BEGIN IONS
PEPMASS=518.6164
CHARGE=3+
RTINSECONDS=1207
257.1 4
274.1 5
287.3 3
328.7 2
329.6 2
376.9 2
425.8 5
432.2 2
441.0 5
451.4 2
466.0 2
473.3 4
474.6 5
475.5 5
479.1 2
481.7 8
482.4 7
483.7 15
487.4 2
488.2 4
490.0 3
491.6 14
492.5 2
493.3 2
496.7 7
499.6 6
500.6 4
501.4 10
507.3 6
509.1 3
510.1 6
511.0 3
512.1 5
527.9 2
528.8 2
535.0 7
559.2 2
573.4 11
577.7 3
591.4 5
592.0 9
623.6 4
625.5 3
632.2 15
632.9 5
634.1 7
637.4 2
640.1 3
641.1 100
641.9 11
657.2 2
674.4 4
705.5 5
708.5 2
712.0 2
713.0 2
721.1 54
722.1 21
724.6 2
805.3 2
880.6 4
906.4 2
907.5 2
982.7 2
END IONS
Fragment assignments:
- y11^2, 641.1
- y12^2, 721.1
- b8^2, 491.6
- y5, 573.4
- y9^2, 535.0
- y10^2, 591.4
- b2, 274.1
- b7^2, 441.0
- b7, 880.6
- y6, 674.4
Peptide candidates:
1. LC[+57.0215]VLHEKTPVSE[+14.0157]K - 0.85
2. another sequence or form - 0.15
Mods: carbamidomethylation on C2 and methylation on E12
Calculated mass: 1552.8283 Da
Precursor mass error: -0.6 ppm
Intensity explained: 46%
Protein match: Albumin (ALB, P02769)
Location: 483-495
Measured neutral mass: 1552.827 Da

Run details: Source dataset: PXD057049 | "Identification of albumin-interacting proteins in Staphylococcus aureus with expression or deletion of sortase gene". The biological material was derived from Staphylococcus aureus. The digesting enzyme was trypsin. The measurements used LTQ Orbitrap Elite as the mass spectrometer and CID for fragmentation. Fragments were measured at unit resolution, so match them within 0.5 m/z.